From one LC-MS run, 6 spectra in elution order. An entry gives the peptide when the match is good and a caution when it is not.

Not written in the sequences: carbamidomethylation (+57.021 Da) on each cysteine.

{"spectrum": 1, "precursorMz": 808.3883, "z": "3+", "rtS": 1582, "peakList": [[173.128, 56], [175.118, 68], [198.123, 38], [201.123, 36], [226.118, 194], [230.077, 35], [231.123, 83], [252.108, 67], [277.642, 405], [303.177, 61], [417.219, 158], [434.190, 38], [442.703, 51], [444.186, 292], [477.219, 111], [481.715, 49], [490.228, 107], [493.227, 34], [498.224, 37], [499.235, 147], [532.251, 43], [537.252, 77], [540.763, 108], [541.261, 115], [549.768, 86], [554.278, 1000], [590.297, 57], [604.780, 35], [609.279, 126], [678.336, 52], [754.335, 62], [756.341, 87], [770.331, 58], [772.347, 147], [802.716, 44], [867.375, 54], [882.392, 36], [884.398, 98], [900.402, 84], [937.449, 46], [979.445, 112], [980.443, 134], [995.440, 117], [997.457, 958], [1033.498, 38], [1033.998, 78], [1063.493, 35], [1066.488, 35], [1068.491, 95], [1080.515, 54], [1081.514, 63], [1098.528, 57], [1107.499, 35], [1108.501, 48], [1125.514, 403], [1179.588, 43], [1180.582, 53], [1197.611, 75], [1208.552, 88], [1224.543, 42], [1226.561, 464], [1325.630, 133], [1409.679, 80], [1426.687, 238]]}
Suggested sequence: NDKHNFQLTVTGAPQW[+31.9898]HNQR
Chance of being right: 0.90
Could also be: none close
Error: -4.0 ppm
Matched intensity: 81%
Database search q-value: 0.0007
Source protein: SusC-like TonB-dependent receptor (Fjoh_0736, A5FLZ8)
Protein positions: 305-324
Organism: Flavobacterium johnsoniae
Stretches of unproven order: N1-D2, H4-F6, L8-T9
Ions assigned: y_1 (175.12), y_2 (303.18), y_3 (417.22), y_4 (554.28), y_4^2 (277.64), y_5 (772.35), y_6 (900.40), y_7 (997.46), y_7^2 (499.24), y_8 (1068.49), y_9 (1125.51), y_10 (1226.56), y_11 (1325.63), y_17^2 (1033.50), b_2 (230.08), b_6 (756.34), b_7 (884.40), b_7^2 (442.70), b_9 (1098.53), b_9^2 (549.77), b_12^2 (678.34), y_4-NH3 (537.25), y_10-H2O (1208.55), y_10-H2O^2 (604.78), b_4-H2O (477.22), b_7-NH3 (867.38), b_7-NH3^2 (434.19), b_9-H2O (1080.52), b_9-H2O^2 (540.76), b_9-NH3^2 (541.26), b_10-H2O (1179.59), b_10-NH3 (1180.58), b_10-H2O^2 (590.30), b_13-NH3 (1409.68), p-NH3^3 (802.72), internal TV-CO (173.13), internal PQ-CO (198.12), internal TV (201.12), internal PQ (226.12), internal HN (252.11), internal PQW[+31.9898] (444.19), y_17^2+i (1034.00), b_9-H2O+i (1081.51)

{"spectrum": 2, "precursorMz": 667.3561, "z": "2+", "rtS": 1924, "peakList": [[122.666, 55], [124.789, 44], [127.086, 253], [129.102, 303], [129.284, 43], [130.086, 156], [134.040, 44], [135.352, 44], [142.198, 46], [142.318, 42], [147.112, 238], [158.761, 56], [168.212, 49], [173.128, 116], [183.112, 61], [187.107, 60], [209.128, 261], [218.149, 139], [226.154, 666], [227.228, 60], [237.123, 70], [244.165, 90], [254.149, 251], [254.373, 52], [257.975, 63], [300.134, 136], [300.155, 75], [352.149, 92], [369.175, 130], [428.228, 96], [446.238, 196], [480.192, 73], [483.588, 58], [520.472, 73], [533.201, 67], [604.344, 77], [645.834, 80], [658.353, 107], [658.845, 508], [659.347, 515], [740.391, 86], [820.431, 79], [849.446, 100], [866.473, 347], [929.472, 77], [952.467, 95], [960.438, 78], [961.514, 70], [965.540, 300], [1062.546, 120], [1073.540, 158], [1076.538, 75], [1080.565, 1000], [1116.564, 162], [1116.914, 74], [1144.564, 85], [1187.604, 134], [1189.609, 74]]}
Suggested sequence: [+26.0157]-QVDVSYREIAK
Chance of being right: 0.70
Could also be: none close
Ions assigned: y_1 (147.11), y_2 (218.15), y_7 (866.47), y_8 (965.54), y_9 (1080.57), b_2 (254.15), b_3 (369.18), b_9 (1116.56), b_10 (1187.60), y_1-H2O (129.10), y_1-NH3 (130.09), y_7-NH3 (849.45), y_9-H2O (1062.55), b_2-NH3 (237.12), b_3-NH3 (352.15), a_1 (127.09), a_2 (226.15), p-H2O^2 (658.35), p-NH3^2 (658.85), internal VS (187.11), p-NH3^2+i (659.35)

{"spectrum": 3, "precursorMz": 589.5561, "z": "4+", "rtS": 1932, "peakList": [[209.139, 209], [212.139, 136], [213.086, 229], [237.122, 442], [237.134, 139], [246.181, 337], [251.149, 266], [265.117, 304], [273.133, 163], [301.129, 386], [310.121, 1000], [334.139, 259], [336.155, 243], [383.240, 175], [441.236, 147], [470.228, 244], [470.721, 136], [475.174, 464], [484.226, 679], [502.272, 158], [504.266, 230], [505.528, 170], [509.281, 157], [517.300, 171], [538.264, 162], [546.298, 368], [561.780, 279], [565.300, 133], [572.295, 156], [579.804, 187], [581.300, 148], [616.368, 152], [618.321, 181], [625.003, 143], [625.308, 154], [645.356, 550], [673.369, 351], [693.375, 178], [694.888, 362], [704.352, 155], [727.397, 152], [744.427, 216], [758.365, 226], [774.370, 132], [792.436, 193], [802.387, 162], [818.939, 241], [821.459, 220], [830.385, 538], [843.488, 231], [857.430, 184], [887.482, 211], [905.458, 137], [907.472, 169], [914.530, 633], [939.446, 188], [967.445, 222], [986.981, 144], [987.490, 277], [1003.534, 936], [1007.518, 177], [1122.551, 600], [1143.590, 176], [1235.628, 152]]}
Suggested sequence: [+43.0058]-MYHLLEHVGTKPNVFYHVK
Chance of being right: 0.85
Could also be: none close
Error: -1.7 ppm
Matched intensity: 54%
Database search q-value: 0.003
Source protein: 4Fe-4S ferredoxin, iron-sulfur binding domain protein (Fjoh_1635, A5FJF2)
Protein positions: 997-1015
Organism: Flavobacterium johnsoniae
Stretches of unproven order: M1-Y2, L4-E6, G9-K11, P12-N13, V18-K19
Ions assigned: y_2 (246.18), y_3 (383.24), y_4 (546.30), y_5 (693.38), y_6 (792.44), y_8 (1003.53), y_8^2 (502.27), y_11^2 (645.36), y_12^2 (694.89), y_13^3 (509.28), y_17^3 (673.37), b_3 (475.17), b_6 (830.39), b_7 (967.45), b_7^2 (484.23), b_15^2 (905.46), b_16^2 (986.98), y_14-H2O^2 (818.94), a_2 (310.12), a_6 (802.39), a_7 (939.45), internal HV-CO (209.14), internal HV (237.13), internal HL (251.15), internal YH-CO (273.13), internal YH (301.13), internal PNVFYH (758.37), b_16^2+i (987.49)

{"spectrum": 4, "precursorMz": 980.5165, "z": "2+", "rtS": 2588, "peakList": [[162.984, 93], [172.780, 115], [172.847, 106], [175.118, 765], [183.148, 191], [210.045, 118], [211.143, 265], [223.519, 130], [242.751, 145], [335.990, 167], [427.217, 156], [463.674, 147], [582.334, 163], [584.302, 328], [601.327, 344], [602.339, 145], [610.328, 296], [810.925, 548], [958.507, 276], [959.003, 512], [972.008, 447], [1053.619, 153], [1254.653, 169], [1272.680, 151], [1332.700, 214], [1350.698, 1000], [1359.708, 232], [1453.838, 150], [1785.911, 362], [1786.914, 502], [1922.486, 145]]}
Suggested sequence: [+26.0157]-IAENRPFYQITPLTDR
Chance of being right: 0.35
Could also be: none close
Ions assigned: y_1 (175.12), y_5 (601.33), y_11 (1350.70), y_13^2 (810.93), b_2 (211.14), b_5 (610.33), b_11 (1359.71), b_15 (1785.91), y_5-NH3 (584.30), y_11-H2O (1332.70), a_2 (183.15), a_5 (582.33), p-NH3^2 (972.01), internal PLTD (427.22), b_15+i (1786.91)

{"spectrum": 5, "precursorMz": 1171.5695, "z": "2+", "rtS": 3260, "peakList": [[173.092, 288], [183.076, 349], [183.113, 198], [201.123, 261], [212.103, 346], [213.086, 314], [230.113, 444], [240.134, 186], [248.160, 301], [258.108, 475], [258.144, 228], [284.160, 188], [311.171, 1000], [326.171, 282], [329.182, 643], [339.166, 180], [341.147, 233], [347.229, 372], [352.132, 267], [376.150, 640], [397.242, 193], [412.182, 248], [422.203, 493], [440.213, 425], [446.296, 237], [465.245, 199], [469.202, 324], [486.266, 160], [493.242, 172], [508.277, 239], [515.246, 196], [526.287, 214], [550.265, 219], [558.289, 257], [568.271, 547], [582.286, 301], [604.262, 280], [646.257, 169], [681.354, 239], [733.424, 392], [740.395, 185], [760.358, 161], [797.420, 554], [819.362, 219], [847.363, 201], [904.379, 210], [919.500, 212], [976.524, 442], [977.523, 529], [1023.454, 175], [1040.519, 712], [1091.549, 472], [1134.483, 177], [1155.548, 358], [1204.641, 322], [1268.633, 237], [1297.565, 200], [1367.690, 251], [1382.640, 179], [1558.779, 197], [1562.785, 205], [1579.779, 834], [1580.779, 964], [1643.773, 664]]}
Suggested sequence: EAGVTAGLPDYIN[+0.9840]GWGFM[+15.9949]VVTK
Chance of being right: 0.90
Could also be: none close
Error: -2.4 ppm
Matched intensity: 63%
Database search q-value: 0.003
Source protein: RagB/SusD domain protein (Fjoh_1561, A5FJL9)
Protein positions: 315-336
Organism: Flavobacterium johnsoniae
Stretches of unproven order: E1-G3, V4-L8, P9-Y11, G14-W15, F17-M18, T21-K22
Ions assigned: y_2 (248.16), y_3 (347.23), y_4 (446.30), y_6 (740.40), y_7 (797.42), y_9 (1040.52), y_10 (1155.55), y_11 (1268.63), y_14 (1643.77), b_3 (258.11), y_7-CH4SO (733.42), y_8-CH4SO (919.50), y_9-CH4SO (976.52), y_10-CH4SO (1091.55), y_11-CH4SO (1204.64), y_12-CH4SO (1367.69), y_14-CH4SO (1579.78), b_2-H2O (183.08), b_4-H2O (339.17), b_5-H2O (440.21), b_7-H2O (568.27), b_8-H2O (681.35), a_2 (173.09), a_3 (230.11), internal GVT-H2O (240.13), internal GVT (258.14), internal LPD (326.17), internal AGVT (329.18), internal GFM[+15.9949] (352.13), internal PDY (376.15), internal PDYIN[+0.9840] (604.26), y_9-CH4SO+i (977.52), y_14-CH4SO+i (1580.78)

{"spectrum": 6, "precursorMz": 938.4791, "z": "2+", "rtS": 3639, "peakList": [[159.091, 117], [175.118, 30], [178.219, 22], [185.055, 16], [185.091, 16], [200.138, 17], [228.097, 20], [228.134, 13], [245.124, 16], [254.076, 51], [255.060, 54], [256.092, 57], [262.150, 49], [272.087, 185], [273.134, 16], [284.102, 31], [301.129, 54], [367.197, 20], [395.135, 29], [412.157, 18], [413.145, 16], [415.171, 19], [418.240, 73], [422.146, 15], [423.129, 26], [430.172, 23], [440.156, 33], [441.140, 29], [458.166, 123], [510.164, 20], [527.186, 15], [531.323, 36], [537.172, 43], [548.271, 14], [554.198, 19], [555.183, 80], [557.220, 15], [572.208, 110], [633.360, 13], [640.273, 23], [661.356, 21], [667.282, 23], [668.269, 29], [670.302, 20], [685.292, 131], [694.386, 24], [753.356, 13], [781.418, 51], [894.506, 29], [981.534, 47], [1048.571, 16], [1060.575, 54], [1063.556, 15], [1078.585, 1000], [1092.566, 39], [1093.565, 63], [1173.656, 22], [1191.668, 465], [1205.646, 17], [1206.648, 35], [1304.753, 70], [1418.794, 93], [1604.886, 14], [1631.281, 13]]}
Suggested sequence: [+42.0106]-DNWNILPSLSYIGVSR
Chance of being right: 0.60
Could also be: none close
Ions assigned: y_1 (175.12), y_2 (262.15), y_4 (418.24), y_5 (531.32), y_6 (694.39), y_7 (781.42), y_8 (894.51), y_9 (981.53), y_10 (1078.59), y_11 (1191.67), y_12 (1304.75), y_13 (1418.79), y_14 (1604.89), b_2 (272.09), b_3 (458.17), b_4 (572.21), b_5 (685.29), y_2-NH3 (245.12), y_10-H2O (1060.58), y_11-H2O (1173.66), b_2-H2O (254.08), b_2-NH3 (255.06), b_3-H2O (440.16), b_3-NH3 (441.14), b_4-H2O (554.20), b_4-NH3 (555.18), b_5-H2O (667.28), b_5-NH3 (668.27), a_3 (430.17), internal PS (185.09), internal NI-CO (200.14), internal NI (228.13), internal NW-CO (273.13), internal NW (301.13), internal NWN (415.17), internal PSLSY (548.27), internal PSLSYI (661.36), imm(W) (159.09)

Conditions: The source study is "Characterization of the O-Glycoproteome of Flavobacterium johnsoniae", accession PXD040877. Taxon: Flavobacterium johnsoniae UW101. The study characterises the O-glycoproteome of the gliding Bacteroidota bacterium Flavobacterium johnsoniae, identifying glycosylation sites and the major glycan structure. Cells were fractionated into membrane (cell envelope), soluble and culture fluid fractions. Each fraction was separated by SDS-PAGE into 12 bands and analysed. Recorded for this sample: strain: UW101; extract: SDS-PAGE gel bands, trypsin digest. Peptides were produced with trypsin as the protease. Tandem mass spectra were obtained on Orbitrap Fusion Lumos.